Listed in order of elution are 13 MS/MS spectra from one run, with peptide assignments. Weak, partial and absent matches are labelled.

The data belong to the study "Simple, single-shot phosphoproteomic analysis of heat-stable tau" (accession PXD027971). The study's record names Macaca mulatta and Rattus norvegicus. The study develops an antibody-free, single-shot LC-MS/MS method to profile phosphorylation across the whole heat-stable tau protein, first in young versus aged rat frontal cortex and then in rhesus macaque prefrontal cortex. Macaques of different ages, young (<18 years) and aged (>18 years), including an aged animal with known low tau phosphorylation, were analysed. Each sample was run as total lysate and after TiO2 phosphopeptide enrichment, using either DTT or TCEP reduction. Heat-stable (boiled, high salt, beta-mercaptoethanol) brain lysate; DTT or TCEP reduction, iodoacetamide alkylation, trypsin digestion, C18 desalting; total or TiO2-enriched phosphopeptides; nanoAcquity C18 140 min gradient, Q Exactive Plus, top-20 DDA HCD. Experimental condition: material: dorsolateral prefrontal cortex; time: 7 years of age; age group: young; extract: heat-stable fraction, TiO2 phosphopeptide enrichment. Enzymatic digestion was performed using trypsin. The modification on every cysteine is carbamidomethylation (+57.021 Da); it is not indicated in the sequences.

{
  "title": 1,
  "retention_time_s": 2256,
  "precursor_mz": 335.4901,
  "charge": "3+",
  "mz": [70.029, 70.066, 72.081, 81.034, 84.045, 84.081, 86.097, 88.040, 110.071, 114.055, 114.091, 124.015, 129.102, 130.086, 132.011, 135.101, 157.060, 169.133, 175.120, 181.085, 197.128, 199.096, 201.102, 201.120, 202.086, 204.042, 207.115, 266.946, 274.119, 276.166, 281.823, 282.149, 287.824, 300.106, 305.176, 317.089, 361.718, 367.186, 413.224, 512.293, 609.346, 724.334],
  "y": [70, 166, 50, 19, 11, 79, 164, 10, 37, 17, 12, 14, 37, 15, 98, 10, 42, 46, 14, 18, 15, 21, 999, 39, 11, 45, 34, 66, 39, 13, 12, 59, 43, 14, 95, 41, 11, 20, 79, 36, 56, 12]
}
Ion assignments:
70.066  immonium P
72.081  immonium V
86.097  immonium L/I
88.040  immonium D
110.071  immonium H
175.120  y1
207.115  y3^2+
276.166  y2
305.176  y5^2+
361.718  y6^2+
413.224  y3
512.293  y4
609.346  y5
Hits:
  S[+79.9663]DLPVHTR [confident]

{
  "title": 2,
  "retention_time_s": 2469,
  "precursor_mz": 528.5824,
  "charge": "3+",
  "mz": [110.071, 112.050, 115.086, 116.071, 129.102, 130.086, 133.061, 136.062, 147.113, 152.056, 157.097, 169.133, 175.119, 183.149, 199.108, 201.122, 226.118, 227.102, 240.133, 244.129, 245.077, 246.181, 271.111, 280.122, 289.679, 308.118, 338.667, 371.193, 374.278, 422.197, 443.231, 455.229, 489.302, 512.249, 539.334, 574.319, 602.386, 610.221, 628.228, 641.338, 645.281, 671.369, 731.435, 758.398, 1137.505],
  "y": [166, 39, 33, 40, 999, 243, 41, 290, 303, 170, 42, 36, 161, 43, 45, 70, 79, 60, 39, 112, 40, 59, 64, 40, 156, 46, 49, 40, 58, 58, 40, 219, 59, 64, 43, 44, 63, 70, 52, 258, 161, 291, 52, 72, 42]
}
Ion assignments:
129.102  y1-H2O
130.086  y1-NH3
147.113  y1
199.108  b2-NH3
371.193  y7-NH3^2+
443.231  b5-H3PO4
574.319  y5
610.221  b6-H2O
628.228  b6
671.369  y6
758.398  y7
Hits:
  KSS[+79.9663]TGSPTSPLNAEK [doubtful]
  KSSTGS[+79.9663]PTSPLNAEK [doubtful]
  KSST[+79.9663]GSPTSPLNAEK [doubtful]
  KS[+79.9663]STGSPTSPLNAEK [doubtful]
The site of the modification is ambiguous.

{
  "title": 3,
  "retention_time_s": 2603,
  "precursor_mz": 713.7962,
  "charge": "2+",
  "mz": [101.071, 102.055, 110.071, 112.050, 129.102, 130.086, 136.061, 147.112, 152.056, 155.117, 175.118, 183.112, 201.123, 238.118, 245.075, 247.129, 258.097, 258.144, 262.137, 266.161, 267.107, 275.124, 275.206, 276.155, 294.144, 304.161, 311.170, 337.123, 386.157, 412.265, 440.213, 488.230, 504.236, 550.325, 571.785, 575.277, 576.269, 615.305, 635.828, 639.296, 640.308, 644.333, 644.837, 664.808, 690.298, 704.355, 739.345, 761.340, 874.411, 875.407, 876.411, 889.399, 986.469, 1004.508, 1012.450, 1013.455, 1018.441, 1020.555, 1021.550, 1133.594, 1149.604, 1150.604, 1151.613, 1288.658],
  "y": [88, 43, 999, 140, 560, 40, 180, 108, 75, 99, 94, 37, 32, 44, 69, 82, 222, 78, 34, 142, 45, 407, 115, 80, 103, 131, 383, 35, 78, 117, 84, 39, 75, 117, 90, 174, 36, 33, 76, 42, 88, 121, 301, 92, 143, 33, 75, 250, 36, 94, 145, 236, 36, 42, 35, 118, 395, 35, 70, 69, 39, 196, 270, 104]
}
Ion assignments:
101.071  immonium Q
102.055  immonium E
175.118  y1
183.112  b2-H3PO4
304.161  y2
311.170  b3-H3PO4
440.213  b4-H3PO4
504.236  y4
575.277  y5
664.808  parent-H3PO4^2+
690.298  y6
761.340  y7
889.399  y8
1018.441  y9
Hits:
  S[+79.9663]LQEQADAAEER [confident]

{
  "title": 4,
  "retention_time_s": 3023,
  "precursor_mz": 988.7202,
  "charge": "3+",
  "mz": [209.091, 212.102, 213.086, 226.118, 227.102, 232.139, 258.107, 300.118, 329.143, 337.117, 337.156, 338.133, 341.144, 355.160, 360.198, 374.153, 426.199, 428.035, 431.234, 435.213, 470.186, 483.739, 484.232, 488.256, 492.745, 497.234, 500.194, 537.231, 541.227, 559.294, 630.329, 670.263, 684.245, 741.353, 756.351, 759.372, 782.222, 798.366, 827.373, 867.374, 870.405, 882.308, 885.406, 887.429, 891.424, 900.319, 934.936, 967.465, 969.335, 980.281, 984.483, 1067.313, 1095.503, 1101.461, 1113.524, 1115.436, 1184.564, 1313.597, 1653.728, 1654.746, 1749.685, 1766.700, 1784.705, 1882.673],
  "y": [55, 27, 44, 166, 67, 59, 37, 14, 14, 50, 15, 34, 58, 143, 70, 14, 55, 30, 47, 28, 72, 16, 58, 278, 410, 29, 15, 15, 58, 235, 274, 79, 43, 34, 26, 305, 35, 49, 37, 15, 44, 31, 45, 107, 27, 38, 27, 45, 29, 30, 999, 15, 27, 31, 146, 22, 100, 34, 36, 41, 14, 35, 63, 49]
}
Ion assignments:
213.086  PD internal
226.118  PQ internal
227.102  b2-H2O
232.139  y2
258.107  QE internal
329.143  QEA internal
341.144  PDQ internal
355.160  EPQ internal
360.198  y3
374.153  b3
426.199  AEPQ internal
431.234  y4
435.213  y9-H2O^2+
470.186  PDQE internal
483.739  y10-H2O^2+
484.232  y10-NH3^2+
488.256  y5
492.745  y10^2+
497.234  PQEAA internal
500.194  b5-H3PO4
541.227  PDQEA internal
559.294  y6
630.329  y7
670.263  PDQEAE internal
759.372  y8
782.222  b7-H3PO4
827.373  y16^2+
870.405  y9-NH3
887.429  y9
891.424  y17^2+
934.936  y18^2+
967.465  y10-NH3
984.483  y10
1113.524  y11
1184.564  y12
1313.597  y13
1653.728  y16
1654.746  y16 13C
1882.673  b17-H3PO4
Hits:
  [+42.0106]-TTES[+79.9663]GS[+79.9663]DSESKPDQEAEPQEAAGAQGR [tentative]
  [+42.0106]-TTES[+79.9663]GSDS[+79.9663]ESKPDQEAEPQEAAGAQGR [doubtful]
  [+42.0106]-TTESGS[+79.9663]DS[+79.9663]ESKPDQEAEPQEAAGAQGR [doubtful]
The site of the modification is ambiguous.

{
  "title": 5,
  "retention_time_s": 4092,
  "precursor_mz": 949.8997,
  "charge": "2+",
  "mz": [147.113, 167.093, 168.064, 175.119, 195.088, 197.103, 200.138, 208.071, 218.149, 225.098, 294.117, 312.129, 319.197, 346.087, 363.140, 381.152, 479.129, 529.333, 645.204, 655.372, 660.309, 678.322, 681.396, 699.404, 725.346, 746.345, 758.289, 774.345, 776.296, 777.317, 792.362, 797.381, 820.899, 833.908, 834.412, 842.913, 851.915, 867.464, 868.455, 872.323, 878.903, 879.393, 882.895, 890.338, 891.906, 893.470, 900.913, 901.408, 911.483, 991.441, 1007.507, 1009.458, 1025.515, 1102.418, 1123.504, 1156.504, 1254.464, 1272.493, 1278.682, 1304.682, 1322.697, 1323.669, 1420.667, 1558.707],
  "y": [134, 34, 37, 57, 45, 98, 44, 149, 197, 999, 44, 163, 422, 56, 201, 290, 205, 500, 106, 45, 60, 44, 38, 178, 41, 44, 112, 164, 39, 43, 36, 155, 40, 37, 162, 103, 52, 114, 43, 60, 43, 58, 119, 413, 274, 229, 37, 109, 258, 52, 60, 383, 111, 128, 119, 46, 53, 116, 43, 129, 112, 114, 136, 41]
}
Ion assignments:
147.113  y1
197.103  a2
200.138  y2-H2O
218.149  y2
225.098  b2
294.117  b3-H2O
312.129  b3
319.197  y3
381.152  b4-H3PO4
479.129  b4
529.333  y5
645.204  b6-H2O
678.322  b7-H3PO4
699.404  y7-H3PO4
758.289  b7-H2O
776.296  b7
792.362  b8-H3PO4
797.381  y7
872.323  b8-H2O
890.338  b8
900.913  parent-H3PO4^2+
911.483  y9-H3PO4
991.441  y9-H2O
1009.458  y9
1025.515  y10-H3PO4
1102.418  b10
1123.504  y10
1272.493  b12-H3PO4
1322.697  y13-H3PO4
1420.667  y13
Hits:
  SHSS[+79.9663]PSLNPDTS[+79.9663]PITAK [fairly confident]

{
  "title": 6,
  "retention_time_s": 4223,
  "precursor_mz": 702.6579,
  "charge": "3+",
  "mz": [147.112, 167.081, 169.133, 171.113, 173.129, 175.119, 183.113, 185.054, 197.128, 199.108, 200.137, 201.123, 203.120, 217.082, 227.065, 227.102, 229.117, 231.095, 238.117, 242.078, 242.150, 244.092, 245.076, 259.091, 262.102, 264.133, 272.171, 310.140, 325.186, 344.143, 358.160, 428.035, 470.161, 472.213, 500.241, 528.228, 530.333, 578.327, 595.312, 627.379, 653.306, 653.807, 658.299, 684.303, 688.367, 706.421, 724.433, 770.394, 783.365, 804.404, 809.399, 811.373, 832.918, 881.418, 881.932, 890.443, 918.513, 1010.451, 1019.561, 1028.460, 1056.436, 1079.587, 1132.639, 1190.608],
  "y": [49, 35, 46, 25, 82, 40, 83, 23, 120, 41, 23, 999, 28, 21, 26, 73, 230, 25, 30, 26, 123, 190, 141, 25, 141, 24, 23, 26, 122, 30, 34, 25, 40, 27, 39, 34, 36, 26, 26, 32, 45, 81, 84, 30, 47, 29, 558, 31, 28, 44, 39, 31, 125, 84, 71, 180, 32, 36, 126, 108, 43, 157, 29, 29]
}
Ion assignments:
147.112  y1
171.113  PT-CO internal
199.108  PT internal
201.123  a2
229.117  b2
242.150  QL internal
244.092  DQ internal
344.143  b3
530.333  y5
578.327  PPGPTK internal
627.379  y6
688.367  y13^2+
706.421  y7-H2O
724.433  y7
804.404  y15-H3PO4^2+
832.918  y16-H3PO4^2+
918.513  y9
1019.561  y10
1132.639  y11
Hits:
  DLDGS[+79.9663]YDQLTGHPPGPTKK [confident]

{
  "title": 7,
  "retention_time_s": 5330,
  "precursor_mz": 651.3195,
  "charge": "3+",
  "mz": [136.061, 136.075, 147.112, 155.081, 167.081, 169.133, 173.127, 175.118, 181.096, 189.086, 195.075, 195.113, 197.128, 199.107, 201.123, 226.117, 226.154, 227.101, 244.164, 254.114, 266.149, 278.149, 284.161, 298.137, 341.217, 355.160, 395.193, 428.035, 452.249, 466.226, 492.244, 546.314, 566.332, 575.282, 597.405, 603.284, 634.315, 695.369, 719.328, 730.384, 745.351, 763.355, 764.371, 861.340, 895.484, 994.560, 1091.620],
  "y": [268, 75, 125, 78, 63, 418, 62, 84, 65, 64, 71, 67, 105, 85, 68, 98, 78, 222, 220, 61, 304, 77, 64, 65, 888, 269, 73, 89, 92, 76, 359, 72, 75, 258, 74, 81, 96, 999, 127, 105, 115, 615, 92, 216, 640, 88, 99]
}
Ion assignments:
147.112  y1
169.133  PV-CO internal
173.127  SL-CO internal
189.086  b2
195.113  PP internal
197.128  PV internal
199.107  EP-CO internal
201.123  SL internal
226.117  PQ internal
226.154  y2-H2O
227.101  EP internal
244.164  y2
266.149  PPA internal
284.161  PVS internal
298.137  PAE internal
341.217  y3
355.160  PQE internal
395.193  PPAE internal
452.249  y4-H2O
466.226  b5-H3PO4
492.244  PPPAE internal
634.315  b7-H3PO4
695.369  y6
763.355  b8-H3PO4
861.340  b8
895.484  y8
994.560  y9
Hits:
  STT[+79.9663]PPPAEPVSLPQEPPK [fairly confident]
  S[+79.9663]TTPPPAEPVSLPQEPPK [doubtful]
The site of the modification is ambiguous.

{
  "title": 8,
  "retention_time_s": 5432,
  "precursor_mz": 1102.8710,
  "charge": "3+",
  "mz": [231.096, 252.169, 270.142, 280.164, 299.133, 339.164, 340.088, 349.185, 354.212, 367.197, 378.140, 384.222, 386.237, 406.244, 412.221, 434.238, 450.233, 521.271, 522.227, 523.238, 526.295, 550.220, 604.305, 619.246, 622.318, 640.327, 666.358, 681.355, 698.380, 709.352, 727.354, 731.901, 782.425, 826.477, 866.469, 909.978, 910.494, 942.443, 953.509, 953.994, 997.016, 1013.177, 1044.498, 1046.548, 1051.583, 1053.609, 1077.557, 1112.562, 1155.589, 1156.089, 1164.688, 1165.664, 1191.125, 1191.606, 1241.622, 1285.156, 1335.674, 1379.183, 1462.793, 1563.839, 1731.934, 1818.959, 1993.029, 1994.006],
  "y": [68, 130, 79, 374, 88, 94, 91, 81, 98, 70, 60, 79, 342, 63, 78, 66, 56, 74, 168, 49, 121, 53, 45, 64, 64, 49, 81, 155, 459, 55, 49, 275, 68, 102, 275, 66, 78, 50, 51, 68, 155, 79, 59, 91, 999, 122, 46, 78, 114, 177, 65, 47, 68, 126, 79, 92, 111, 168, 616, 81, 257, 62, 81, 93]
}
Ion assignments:
270.142  PAT internal
299.133  PSN internal
339.164  b4-H3PO4
340.088  b3
354.212  PQK internal
367.197  PATP internal
378.140  S[+79.9663]PL internal
386.237  y4
522.227  a5
526.295  y10^2+
550.220  b5
619.246  b6-H2O
640.327  b7-H3PO4
666.358  PQKPSQ internal
681.355  y7-NH3
698.380  y7
727.354  b8-H3PO4
731.901  y14^2+
782.425  y15^2+
826.477  y8
866.469  y17^2+
909.978  y18^2+
953.509  y19^2+
997.016  y20^2+
1046.548  y21^2+
1051.583  y10
1155.589  y23^2+
1156.089  y23^2+ 13C
1241.622  y25^2+
1285.156  y26^2+
1335.674  y27^2+
1379.183  y28^2+
1462.793  y14
1563.839  y15
1731.934  y17
1818.959  y18
1993.029  y20
Hits:
  ATS[+79.9663]PLSTSTASMVSSSPATPSNIPQKPSQPAAK [fairly confident]
  AT[+79.9663]SPLSTSTASMVSSSPATPSNIPQKPSQPAAK [doubtful]
The site of the modification is ambiguous.

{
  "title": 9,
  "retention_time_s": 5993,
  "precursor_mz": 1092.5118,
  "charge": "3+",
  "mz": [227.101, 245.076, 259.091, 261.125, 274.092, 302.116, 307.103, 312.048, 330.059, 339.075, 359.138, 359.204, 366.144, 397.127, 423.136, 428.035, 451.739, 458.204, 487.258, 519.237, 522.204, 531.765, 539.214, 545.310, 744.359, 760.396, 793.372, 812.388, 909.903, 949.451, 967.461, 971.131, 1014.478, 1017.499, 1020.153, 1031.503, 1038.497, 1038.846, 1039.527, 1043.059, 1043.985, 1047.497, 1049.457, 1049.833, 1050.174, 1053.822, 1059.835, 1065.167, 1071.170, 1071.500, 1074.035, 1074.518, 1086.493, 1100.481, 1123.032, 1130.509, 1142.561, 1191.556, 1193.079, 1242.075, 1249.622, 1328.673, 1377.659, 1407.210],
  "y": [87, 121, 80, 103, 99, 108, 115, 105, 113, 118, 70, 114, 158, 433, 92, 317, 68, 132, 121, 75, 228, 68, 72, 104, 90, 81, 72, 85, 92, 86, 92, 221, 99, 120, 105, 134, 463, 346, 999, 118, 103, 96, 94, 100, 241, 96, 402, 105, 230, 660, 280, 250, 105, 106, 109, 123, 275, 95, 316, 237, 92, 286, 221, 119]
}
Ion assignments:
302.116  b3-CH4SO
359.138  b4-CH4SO
359.204  y3
423.136  b4
451.739  y9^2+
458.204  b5-CH4SO
487.258  y10^2+
522.204  b5
760.396  y16^2+
967.461  b10-CH4SO
1039.527  y22^2+
1059.835  parent-H3PO4^3+
1071.170  parent-CH4SO^3+
1071.500  parent-CH4SO^3+ 13C
1074.035  y23-H3PO4^2+
1086.493  parent-H2O^3+
1100.481  b11-H3PO4
1123.032  y23^2+
1142.561  y24-H3PO4^2+
1191.556  y24^2+
1193.079  y25-H3PO4^2+
1242.075  y25^2+
1249.622  y26-H3PO4^2+
1377.659  y28^2+
Hits:
  M[+15.9949]AM[+15.9949]GVSALTHS[+79.9663]PSSSSISSVSSVASSVGGRPSR [fairly confident]

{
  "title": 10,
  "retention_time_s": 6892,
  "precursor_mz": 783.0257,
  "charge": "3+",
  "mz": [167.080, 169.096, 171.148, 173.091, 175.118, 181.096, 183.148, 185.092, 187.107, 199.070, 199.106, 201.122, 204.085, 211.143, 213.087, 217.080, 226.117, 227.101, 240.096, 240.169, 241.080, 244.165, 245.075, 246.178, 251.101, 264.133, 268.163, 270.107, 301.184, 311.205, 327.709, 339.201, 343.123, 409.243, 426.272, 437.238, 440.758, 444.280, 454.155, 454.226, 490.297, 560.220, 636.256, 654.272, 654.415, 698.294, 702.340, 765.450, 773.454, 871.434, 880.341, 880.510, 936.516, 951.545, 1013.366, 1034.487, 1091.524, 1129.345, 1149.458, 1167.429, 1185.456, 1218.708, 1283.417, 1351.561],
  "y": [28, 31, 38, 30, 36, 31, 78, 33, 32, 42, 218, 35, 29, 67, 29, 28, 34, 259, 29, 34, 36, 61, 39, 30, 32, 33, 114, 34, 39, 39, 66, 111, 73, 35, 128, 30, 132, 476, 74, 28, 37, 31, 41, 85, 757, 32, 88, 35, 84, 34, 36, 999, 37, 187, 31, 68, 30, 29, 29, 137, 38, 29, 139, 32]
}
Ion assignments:
169.096  AP internal
181.096  PT-H2O internal
183.148  PL-CO internal
185.092  DP-CO internal
199.070  SE-H2O internal
199.106  PT internal
201.122  TV internal
211.143  PL internal
213.087  DP internal
217.080  SE internal
227.101  PE internal
245.075  DE internal
246.178  y2
268.163  PGL internal
270.107  DPG internal
327.709  y6^2+
339.201  PGLA internal
343.123  b4-H2O
409.243  PLPT internal
426.272  y4-H2O
437.238  PEPL internal
440.758  y8^2+
444.280  y4
654.415  y6
765.450  y7-H2O
880.510  y8
951.545  y9
1129.345  b10
1185.456  b12-H3PO4
1218.708  y12
1283.417  b12
Hits:
  GSSEES[+79.9663]LDEDPGLAPEPLPTVK [tentative]
  GSS[+79.9663]EESLDEDPGLAPEPLPTVK [doubtful]
  GS[+79.9663]SEESLDEDPGLAPEPLPTVK [doubtful]
The site of the modification is ambiguous.

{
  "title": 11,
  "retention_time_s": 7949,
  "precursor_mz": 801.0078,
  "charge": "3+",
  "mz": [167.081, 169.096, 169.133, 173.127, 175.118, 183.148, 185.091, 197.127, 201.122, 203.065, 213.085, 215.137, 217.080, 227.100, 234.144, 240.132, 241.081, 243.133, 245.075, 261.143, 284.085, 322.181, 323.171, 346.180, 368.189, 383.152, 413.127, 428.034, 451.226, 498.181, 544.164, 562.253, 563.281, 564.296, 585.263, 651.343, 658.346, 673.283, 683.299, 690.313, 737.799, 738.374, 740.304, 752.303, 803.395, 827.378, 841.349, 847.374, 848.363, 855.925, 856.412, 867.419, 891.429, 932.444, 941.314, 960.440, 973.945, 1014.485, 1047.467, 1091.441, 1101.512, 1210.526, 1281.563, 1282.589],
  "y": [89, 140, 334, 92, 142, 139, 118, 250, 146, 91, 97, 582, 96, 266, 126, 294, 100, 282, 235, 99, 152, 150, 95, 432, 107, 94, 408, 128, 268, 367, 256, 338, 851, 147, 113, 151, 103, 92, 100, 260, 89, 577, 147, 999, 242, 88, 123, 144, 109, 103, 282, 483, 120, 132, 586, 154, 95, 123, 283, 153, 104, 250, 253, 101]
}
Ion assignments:
175.118  y1
215.137  a2
243.133  b2
451.226  y3
651.343  y5
738.374  y6
855.925  y14^2+
867.419  y7
1014.485  y8
1101.512  y9
Hits:
  ELS[+79.9663]NS[+79.9663]PLRENSFESSLEFR [confident]
Likely co-fragmented peptide: ELPVPAAQWEAYDELQTDGNR, charge 3, m/z 801.38; its peaks: y3 346.180, y5 562.253, y6 690.313, y7 803.395, y8 932.444, y9 1047.467, y10 1210.526, y11 1281.563

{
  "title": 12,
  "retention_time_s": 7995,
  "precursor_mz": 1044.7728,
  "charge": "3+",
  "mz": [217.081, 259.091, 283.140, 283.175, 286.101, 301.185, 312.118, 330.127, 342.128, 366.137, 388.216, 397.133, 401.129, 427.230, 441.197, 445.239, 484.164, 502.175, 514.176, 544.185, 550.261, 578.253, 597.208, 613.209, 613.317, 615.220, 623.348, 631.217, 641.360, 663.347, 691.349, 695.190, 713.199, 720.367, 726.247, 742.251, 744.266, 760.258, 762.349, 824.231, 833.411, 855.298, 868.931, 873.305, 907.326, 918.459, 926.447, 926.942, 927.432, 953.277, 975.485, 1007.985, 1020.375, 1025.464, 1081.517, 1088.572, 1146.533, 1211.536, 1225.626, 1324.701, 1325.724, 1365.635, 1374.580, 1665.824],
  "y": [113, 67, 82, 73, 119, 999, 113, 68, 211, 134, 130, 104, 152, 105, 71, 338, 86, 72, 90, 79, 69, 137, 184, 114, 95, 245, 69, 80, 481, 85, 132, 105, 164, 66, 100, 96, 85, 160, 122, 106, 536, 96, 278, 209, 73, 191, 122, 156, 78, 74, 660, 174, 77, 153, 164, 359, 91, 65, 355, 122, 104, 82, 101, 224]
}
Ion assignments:
217.081  SE internal
259.091  EE internal
283.175  y3-H2O
301.185  y3
312.118  b3-H2O
330.127  b3
342.128  PED internal
388.216  y4
427.230  y5-H2O
441.197  PEDV internal
445.239  y5
514.176  b5-H3PO4
578.253  PEDVH internal
613.317  y13^2+
615.220  b6-H3PO4
623.348  y7-H2O
641.360  y7
695.190  b6-H2O
713.199  b6
720.367  y15^2+
744.266  b7-H3PO4
824.231  b7-H2O
833.411  y17^2+
868.931  y18^2+
873.305  b8-H3PO4
918.459  y10
926.447  y19^2+
926.942  y19^2+ 13C
953.277  b8-H2O
975.485  y11
1007.985  y20^2+
1020.375  b9-H3PO4
1081.517  y21^2+
1088.572  y12
1225.626  y13
1324.701  y14
1665.824  y17
Hits:
  [+42.0106]-ASES[+79.9663]DTEEFYDAPEDVHLGGGYPVGSPGK [fairly confident]
  [+42.0106]-ASESDT[+79.9663]EEFYDAPEDVHLGGGYPVGSPGK [doubtful]
  [+42.0106]-AS[+79.9663]ESDTEEFYDAPEDVHLGGGYPVGSPGK [doubtful]
The site of the modification is ambiguous.

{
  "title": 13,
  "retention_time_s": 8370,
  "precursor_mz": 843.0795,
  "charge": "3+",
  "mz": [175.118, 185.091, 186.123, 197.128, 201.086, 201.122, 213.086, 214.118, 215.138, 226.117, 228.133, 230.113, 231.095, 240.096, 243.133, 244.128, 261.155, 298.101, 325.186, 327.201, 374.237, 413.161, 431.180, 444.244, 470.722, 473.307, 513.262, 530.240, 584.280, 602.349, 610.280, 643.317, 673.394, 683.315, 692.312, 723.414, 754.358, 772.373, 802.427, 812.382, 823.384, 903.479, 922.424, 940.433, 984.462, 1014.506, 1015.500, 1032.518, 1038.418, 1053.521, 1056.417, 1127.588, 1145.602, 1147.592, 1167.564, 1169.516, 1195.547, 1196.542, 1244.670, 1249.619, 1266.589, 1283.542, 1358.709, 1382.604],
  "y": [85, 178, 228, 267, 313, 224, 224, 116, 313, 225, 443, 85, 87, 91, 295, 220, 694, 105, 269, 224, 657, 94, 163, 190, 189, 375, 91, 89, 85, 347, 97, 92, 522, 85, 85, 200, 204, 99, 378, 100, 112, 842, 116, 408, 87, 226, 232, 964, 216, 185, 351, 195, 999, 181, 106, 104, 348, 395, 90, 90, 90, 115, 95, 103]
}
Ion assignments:
186.123  NV-CO internal
197.128  b2-H2O
201.086  EA internal
213.086  TE-H2O internal
214.118  NV internal
215.138  b2
228.133  LN internal
230.113  TQ internal
231.095  TE internal
243.133  LE internal
244.128  y2-NH3
261.155  y2
325.186  b3-H2O
327.201  LNV internal
374.237  y3
444.244  b4
473.307  y4
513.262  b5-H2O
602.349  y5
673.394  y6
802.427  y7
903.479  y8
1014.506  y9-H2O
1015.500  y9-NH3
1032.518  y9
1038.418  b9-H2O
1056.417  b9
1127.588  y10-H2O
1145.602  y10
1169.516  b10
1244.670  y11
1283.542  b11
1358.709  y12
1382.604  b12
Hits:
  LTQTSS[+79.9663]TEQLNVLETEAEVLNK [tentative]
  LTQTS[+79.9663]STEQLNVLETEAEVLNK [doubtful]
  LTQTSST[+79.9663]EQLNVLETEAEVLNK [doubtful]
The site of the modification is ambiguous.